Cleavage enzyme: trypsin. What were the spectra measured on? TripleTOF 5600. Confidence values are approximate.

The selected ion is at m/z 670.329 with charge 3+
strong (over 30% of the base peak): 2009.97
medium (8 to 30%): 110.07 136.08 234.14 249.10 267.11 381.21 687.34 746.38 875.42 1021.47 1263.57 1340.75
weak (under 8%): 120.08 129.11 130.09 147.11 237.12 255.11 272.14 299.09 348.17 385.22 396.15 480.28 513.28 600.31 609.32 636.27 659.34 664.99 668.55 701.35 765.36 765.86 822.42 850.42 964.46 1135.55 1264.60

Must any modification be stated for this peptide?
No modifications to list.

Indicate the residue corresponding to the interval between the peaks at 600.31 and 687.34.
Gap of 87.03 observed, consistent with residue mass 87.03 for serine (S).

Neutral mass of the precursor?
By the relation M = (m/z − 1.00728) × 3, M is 2007.965 Da.

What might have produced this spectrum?
DRLQSSYNGLEHEVFSK
Estimated confidence: high

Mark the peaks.
110.07: imm H
120.08: imm F
136.08: imm Y
147.11: y1
234.14: y2
255.11: b2-NH3
272.14: b2
381.21: y3
385.22: b3
396.15: int. EHE
480.28: y4
513.28: b4
600.31: b5
609.32: y5
687.34: b6
746.38: y6
765.36: b13++
765.86: b13++ iso1
850.42: b7
875.42: y7
964.46: b8
1021.47: b9

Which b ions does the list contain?
b2, b3, b4, b5, b6, b7, b8, b9 and b13.

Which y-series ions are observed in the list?
y1, y2, y3, y4, y5, y6 and y7.

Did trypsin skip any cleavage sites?
1 skipped, after R2.